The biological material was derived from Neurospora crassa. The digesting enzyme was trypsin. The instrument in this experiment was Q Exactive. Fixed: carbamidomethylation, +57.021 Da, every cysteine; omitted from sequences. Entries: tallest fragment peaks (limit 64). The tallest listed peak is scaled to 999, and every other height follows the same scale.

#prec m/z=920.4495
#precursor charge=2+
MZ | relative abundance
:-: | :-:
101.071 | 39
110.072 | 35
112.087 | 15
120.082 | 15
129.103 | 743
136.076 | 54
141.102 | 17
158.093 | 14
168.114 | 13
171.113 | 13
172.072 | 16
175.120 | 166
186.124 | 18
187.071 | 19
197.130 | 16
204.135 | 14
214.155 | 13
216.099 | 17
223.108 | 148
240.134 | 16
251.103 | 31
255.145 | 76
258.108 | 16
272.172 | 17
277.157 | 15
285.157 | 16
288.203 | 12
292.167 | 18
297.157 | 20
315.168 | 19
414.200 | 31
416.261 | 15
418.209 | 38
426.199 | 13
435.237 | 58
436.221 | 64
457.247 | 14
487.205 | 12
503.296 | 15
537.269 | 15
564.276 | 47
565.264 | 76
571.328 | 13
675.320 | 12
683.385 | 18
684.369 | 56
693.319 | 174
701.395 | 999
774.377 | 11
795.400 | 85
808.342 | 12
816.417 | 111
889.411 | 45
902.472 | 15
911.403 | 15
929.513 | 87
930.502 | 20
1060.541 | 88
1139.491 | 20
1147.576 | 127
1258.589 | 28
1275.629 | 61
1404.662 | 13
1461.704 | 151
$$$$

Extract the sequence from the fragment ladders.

Precursor record: m/z 920.4495 | charge 2+ | neutral mass 1838.884 Da.

y series (read from the C-terminus; start 19.018, water plus a proton):
y1 175.120: +156.102 = R
y2 288.203: +113.083 = L/I
y3 416.261: +128.058 = Q
y4 503.296: +87.035 = S
y6 701.395: +198.099 = possibly P + T (order not shown)
y7 816.417: +115.022 = D
y8 929.513: +113.096 = L/I
y9 1060.541: +131.028 = M
y10 1147.576: +87.035 = S
y11 1275.629: +128.053 = Q
y12 1404.662: +129.033 = E
Delta (MH+ - last y): 435.23 = a stretch that the mass alone does not identify

b series, read from the N-terminus, beginning at a proton (1.007):
b2 251.103: +250.096 = possibly S + Y (order not shown)
b4 436.221: +185.118 = possibly G + K (order not shown)
b5 565.264: +129.043 = E
b6 693.319: +128.055 = Q
b8 911.403: +218.084 = possibly A + M(+15.99), or M + S (order not shown)

That gives <gap 250.096><gap 185.118>EQSMLD<gap 198.099>SQLR; these steps do not settle the rest. L = Leu or Ile.

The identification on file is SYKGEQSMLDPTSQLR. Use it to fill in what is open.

Gap 250.096 -> SY (250.095)
Gap 185.118 -> KG (185.116)
Gap 198.099 -> PT (198.100)
The peptide's calculated mass is 1838.883 Da.

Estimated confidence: 99%
Fragment matches:
101.071 → imm Q
112.087 → imm R-17
136.076 → imm Y
158.093 → y1-17
175.120 → y1
186.124 → KG internal
187.071 → GE internal
216.099 → QS internal
223.108 → a2
251.103 → b2
258.108 → EQ internal
288.203 → y2
292.167 → YK internal
297.157 → KGE-18 internal
315.168 → KGE internal
414.200 → PTSQ internal
416.261 → y3
418.209 → b4-18
436.221 → b4
503.296 → y4
537.269 → a5
565.264 → b5
675.320 → b6-18
683.385 → y6-18
684.369 → y6-17
693.319 → b6
701.395 → y6
795.400 → y14(2+)
816.417 → y7
911.403 → b8
929.513 → y8
1060.541 → y9
1139.491 → b10
1147.576 → y10
1258.589 → y11-17
1275.629 → y11
1404.662 → y12
1461.704 → y13